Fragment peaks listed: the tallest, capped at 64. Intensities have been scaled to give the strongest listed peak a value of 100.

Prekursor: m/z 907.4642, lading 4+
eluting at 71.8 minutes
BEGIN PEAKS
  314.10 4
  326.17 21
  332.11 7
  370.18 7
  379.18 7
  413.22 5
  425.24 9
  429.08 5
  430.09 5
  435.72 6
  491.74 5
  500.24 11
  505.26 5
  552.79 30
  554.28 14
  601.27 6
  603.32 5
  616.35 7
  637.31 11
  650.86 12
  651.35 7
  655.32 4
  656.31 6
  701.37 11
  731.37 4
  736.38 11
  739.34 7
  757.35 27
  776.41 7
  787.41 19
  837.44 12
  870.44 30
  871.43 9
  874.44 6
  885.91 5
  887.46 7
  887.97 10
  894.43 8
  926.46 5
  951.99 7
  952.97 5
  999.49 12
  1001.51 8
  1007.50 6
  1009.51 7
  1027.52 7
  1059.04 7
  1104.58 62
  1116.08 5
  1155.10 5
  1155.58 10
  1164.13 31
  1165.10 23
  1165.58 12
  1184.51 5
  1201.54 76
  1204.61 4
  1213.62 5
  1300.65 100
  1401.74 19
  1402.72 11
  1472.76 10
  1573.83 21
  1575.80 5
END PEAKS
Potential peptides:
1) RQQENTIESDVPIDVETVTATPVPLYDNQKAR (high, 99%)
Molecular formula: C155H252N44O56 | Precursor error: +1.5 ppm | Bond coverage: 20 of 31 | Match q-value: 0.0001 | Protein match: KAT8 regulatory NSL complex subunit 3 (Kansl3, A2RSY1)
Ions assigned:
1201.54,b10
1104.58,y9
1164.13,y21^2+
870.44,b7
552.79,y9^2+
757.35,b6
1573.83,y14
326.17,PID internal
787.41,y14^2+
1401.74,y12
554.28,PIDVE internal
999.49,b8
650.86,y11^2+
500.24,b8^2+
701.37,y12^2+
1472.76,y13
1155.58,y21-NH3^2+
425.24,DVPI internal
894.43,y7
1001.51,y18^2+
887.46,y16^2+
370.18,b6-H2O^2+
1027.52,b18^2+
379.18,b6^2+
1059.04,y19^2+
332.11,ESD internal
776.41,y21^3+
951.99,y17^2+
616.35,y5
739.34,b6-H2O
601.27,b10^2+
656.31,b5
435.72,b7^2+
1007.50,y8
1184.51,b10-NH3
491.74,b8-NH3^2+
1155.10,y21-H2O^2+
413.22,b3
1213.62,y22^2+
731.37,y6
314.10,ESD-H2O internal
1204.61,y22-H2O^2+

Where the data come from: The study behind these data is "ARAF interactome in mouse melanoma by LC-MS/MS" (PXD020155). The biological material was derived from Mus musculus. Conditions of this sample: strain: NRAS-mutated mouse melanoma cells; material: cultured melanoma cells; medium: HAM F-12 with 10% fetal bovine serum; extract: anti-ARAF immunoprecipitation, on-bead tryptic digest. Digestion enzyme: trypsin. The peptide ions were fragmented by HCD; the mass spectrometer was Q Exactive HF-X.